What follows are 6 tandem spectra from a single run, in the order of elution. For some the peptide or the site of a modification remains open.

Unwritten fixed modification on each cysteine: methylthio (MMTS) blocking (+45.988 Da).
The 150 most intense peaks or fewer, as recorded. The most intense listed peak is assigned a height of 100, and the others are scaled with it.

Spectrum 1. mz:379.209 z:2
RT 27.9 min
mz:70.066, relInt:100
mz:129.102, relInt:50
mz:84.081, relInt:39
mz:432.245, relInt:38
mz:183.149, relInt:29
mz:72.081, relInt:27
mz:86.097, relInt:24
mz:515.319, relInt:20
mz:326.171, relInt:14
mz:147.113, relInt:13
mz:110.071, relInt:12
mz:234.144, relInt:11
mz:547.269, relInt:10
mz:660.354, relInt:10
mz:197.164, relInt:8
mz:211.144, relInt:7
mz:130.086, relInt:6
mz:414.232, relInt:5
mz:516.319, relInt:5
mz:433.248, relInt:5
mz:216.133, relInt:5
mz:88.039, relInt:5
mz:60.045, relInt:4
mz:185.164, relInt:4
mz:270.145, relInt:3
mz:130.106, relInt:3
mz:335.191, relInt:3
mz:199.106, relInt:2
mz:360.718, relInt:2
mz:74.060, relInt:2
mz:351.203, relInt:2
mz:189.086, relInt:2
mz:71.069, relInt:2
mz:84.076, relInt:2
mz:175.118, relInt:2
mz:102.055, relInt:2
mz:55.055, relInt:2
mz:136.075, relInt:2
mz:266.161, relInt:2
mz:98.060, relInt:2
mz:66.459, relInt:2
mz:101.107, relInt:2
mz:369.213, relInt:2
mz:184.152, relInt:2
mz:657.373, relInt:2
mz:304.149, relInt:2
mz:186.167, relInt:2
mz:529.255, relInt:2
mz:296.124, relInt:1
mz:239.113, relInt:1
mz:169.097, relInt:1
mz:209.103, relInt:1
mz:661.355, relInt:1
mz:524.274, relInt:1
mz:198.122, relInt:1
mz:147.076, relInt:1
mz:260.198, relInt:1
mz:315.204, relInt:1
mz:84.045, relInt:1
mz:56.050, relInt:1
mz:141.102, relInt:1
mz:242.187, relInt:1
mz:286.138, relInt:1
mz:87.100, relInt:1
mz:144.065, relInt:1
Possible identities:
1) PLDPTSK [99%]
Theoretical neutral mass: 756.4018 Da; Precursor neutral mass: 756.403 Da
Annotation: 60.045 = immonium S, 70.066 = immonium P, 71.069 = immonium P iso1, 74.060 = immonium T, 84.081 = immonium K-NH3, 86.097 = immonium L/I, 87.100 = immonium L/I iso1, 88.039 = immonium D, 101.107 = immonium K, 129.102 = y1-H2O, 130.086 = y1-NH3, 130.106 = y1-H2O iso1, 147.113 = y1, 183.149 = a2, 184.152 = a2 iso1, 189.086 = internal TS, 199.106 = internal PT, 211.144 = b2, 216.133 = y2-H2O, 234.144 = y2, 286.138 = internal PTS, 326.171 = b3, 335.191 = y3, 414.232 = y4-H2O, 432.245 = y4, 433.248 = y4 iso1, 524.274 = b5, 529.255 = y5-H2O, 547.269 = y5, 660.354 = y6, 661.355 = y6 iso1

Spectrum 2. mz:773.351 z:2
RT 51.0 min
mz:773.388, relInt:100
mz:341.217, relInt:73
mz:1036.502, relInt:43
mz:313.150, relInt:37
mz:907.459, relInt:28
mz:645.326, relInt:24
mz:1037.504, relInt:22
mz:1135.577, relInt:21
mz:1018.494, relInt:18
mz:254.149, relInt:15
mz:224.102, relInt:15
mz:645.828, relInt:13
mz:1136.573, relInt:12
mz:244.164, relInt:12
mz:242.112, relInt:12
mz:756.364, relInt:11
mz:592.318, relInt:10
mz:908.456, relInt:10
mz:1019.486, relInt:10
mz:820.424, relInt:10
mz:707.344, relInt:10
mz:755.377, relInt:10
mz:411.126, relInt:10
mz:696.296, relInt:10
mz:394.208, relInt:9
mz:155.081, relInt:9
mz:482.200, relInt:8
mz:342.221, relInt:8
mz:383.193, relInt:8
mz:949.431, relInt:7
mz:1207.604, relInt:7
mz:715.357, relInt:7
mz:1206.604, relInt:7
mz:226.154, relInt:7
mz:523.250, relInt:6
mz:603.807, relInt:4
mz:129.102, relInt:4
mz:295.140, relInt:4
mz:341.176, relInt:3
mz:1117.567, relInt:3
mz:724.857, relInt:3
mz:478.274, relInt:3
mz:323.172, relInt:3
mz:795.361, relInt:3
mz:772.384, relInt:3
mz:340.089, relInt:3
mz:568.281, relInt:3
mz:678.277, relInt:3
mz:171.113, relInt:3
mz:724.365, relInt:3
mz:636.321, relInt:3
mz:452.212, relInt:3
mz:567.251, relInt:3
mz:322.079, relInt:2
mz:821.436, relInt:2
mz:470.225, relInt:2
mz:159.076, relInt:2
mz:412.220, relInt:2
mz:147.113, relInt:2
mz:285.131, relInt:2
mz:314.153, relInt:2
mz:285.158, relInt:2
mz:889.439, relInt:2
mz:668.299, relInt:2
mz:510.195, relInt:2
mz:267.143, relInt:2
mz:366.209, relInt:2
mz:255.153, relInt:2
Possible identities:
1) AST(ph)AVESLDNHPPK [98%]
Theoretical neutral mass: 1544.6872 Da; Precursor neutral mass: 1544.687 Da
Annotation: 129.102 = y1-H2O, 147.113 = y1, 159.076 = b2, 171.113 = internal AV, 226.154 = y2-H2O, 242.112 = b3-H3PO4, 244.164 = y2, 313.150 = b4-H3PO4, 314.153 = b4-H3PO4 iso1, 322.079 = b3-H2O, 340.089 = b3, 341.217 = y3, 342.221 = y3 iso1, 411.126 = b4, 412.220 = b5-H3PO4, 478.274 = y4, 482.200 = a5, 510.195 = b5, 568.281 = y10^2, 592.318 = y5, 603.807 = y11^2, 645.326 = y12-H3PO4^2, 645.828 = y12-H3PO4^2 iso1, 707.344 = y6, 724.365 = precursor-H3PO4^2, 820.424 = y7, 889.439 = y8-H2O, 907.459 = y8, 908.456 = y8 iso1, 1018.494 = y9-H2O, 1036.502 = y9, 1037.504 = y9 iso1, 1117.567 = y10-H2O, 1135.577 = y10, 1136.573 = y10 iso1, 1206.604 = y11, 1207.604 = y11 iso1

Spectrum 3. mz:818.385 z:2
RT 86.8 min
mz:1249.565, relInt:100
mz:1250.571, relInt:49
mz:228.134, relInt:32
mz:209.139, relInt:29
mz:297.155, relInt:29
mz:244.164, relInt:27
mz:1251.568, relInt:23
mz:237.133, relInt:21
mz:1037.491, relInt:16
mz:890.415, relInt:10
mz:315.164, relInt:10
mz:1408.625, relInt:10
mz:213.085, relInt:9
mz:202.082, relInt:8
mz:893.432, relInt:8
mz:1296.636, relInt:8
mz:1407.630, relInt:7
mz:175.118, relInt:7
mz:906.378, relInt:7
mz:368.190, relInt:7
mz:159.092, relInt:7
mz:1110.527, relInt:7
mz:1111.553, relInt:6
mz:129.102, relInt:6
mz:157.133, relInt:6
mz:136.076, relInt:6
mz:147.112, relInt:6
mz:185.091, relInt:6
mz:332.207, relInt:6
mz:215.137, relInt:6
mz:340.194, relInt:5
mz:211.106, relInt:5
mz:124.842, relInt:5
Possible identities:
1) INSAPDFTQEDELR via the M+1 peak [90%]
Theoretical neutral mass: 1633.7584 Da; Precursor neutral mass: 1634.755 Da (M+1 peak)
Annotation: 175.118 = y1, 185.091 = internal PD-CO, 202.082 = internal NS, 211.106 = b2-NH3, 213.085 = internal PD, 228.134 = b2, 297.155 = b3-H2O, 315.164 = b3, 368.190 = b4-H2O, 890.415 = y7, 1037.491 = y8, 1249.565 = y10, 1250.571 = y10 iso1, 1251.568 = y10 iso2, 1407.630 = y12, 1408.625 = y12 iso1

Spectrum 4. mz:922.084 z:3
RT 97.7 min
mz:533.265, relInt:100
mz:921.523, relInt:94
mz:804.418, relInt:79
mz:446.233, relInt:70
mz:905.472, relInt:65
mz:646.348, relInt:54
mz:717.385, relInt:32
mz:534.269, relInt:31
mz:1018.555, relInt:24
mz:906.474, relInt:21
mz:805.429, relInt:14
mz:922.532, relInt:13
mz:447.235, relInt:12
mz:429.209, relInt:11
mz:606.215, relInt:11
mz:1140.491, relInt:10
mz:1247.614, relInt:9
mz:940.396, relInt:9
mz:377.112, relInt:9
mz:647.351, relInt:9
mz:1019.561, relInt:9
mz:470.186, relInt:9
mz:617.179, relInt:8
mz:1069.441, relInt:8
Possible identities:
1) ADQGPQDEVEATQM(ox)NDLTSAISPSSR via the M+1 peak [90%]
Theoretical neutral mass: 2762.2301 Da; Precursor neutral mass: 2763.230 Da (M+1 peak)
Annotation: 377.112 = internal M(ox)ND, 429.209 = y4-NH3, 446.233 = y4, 447.235 = y4 iso1, 470.186 = internal PQDE, 533.265 = y5, 534.269 = y5 iso1, 646.348 = y6, 647.351 = y6 iso1, 717.385 = y7, 804.418 = y8, 805.429 = y8 iso1, 905.472 = y9, 906.474 = y9 iso1, 940.396 = b9, 1018.555 = y10, 1019.561 = y10 iso1, 1069.441 = b10, 1247.614 = y12

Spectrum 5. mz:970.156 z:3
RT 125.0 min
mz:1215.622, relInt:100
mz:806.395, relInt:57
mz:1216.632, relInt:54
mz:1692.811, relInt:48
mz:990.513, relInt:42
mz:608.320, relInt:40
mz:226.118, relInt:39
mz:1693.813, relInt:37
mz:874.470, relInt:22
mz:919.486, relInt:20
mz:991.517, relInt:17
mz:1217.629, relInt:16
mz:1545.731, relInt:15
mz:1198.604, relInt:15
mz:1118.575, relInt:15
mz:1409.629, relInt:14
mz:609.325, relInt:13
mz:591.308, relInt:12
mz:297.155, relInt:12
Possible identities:
1) GILPDTPHVINDDSAFPQAINTTQQSK via the M+1 peak [90%]
Theoretical neutral mass: 2906.4410 Da; Precursor neutral mass: 2907.446 Da (M+1 peak)
Annotation: 226.118 = internal PQ, 297.155 = internal PQA, 591.308 = y5, 608.320 = y11^2, 806.395 = y7, 919.486 = y8, 990.513 = y9, 991.517 = y9 iso1, 1118.575 = y10, 1198.604 = y11-NH3, 1215.622 = y11, 1216.632 = y11 iso1, 1217.629 = y11 iso2, 1545.731 = b15, 1692.811 = b16, 1693.813 = b16 iso1

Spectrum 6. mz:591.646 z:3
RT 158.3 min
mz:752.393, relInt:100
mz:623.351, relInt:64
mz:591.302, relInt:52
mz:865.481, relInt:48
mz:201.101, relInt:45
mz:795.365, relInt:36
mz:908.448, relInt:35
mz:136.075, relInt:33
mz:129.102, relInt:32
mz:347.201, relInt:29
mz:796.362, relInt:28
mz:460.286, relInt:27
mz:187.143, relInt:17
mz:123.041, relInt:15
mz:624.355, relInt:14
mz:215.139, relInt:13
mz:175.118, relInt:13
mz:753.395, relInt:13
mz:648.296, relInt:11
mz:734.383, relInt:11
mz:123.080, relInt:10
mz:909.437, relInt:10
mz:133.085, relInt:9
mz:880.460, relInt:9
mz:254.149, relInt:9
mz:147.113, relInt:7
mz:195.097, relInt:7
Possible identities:
1) KFN(deam)EQFLIEYLTAR [70%]
2) KFNEQ(deam)FLIEYLTAR [25%]
The doubt is over which residue is modified.
Precursor neutral mass: 1771.916 Da
Annotation (first sequence): 136.075 = immonium Y, 175.118 = y1, 187.143 = internal LT-CO, 215.139 = internal LT, 347.201 = y3, 460.286 = y4, 623.351 = y5, 624.355 = y5 iso1, 648.296 = b5, 734.383 = y6-H2O, 752.393 = y6, 753.395 = y6 iso1, 795.365 = b6, 796.362 = b6 iso1, 865.481 = y7, 908.448 = b7

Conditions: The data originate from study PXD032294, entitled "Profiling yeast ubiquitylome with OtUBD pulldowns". Source organism: Saccharomyces cerevisiae. Recorded for this sample: material: whole cell lysate, affinity pulldown eluate; medium: YPD; time: mid-exponential phase. Cleavage enzyme: trypsin. Mass spectrometer: Q Exactive.